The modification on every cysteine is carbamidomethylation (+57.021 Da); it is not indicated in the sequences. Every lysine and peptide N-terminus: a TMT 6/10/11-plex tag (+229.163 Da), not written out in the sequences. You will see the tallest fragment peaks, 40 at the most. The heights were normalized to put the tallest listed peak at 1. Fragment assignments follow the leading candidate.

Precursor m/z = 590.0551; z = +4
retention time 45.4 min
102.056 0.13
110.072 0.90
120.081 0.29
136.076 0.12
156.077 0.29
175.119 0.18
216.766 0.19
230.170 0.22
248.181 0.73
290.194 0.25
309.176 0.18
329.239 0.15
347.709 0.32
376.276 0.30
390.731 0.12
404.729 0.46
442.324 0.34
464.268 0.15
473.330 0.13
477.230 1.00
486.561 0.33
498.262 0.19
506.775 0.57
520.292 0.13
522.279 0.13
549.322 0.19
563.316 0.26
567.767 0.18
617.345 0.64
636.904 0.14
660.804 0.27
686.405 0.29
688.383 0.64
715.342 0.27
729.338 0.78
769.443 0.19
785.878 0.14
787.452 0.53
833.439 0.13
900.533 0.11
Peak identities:
175.12 → y1
520.29 → y4
617.35 → y5
309.18 → y5^2+
688.38 → y6
787.45 → y7
900.53 → y8
522.28 → b2
567.77 → b7^2+
660.80 → b8^2+
729.34 → b9^2+
486.56 → b9^3+
785.88 → b10^2+
769.44 → y7-H2O
102.06 → imm(E)
110.07 → imm(H)
136.08 → imm(Y)
230.17 → tag ion
Ranked matches: {"YEPDRDEWHLVAPMLTR": "very strong, 99%"}
Chemical formula: C103[13C]4H162N27[15N]O30S
Calculated monoisotopic mass: 2356.1837 Da
Intensity explained: 46%
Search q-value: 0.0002
Taxon: Rattus norvegicus

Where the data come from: Sample source (organism): Rattus norvegicus. Sample conditions: material: adenohypophysis; multiplexed conditions: negative control and GnRH (gonadorelin) treated. The peptides result from digestion with trypsin. MS/MS on Q Exactive HF, fragmentation by HCD.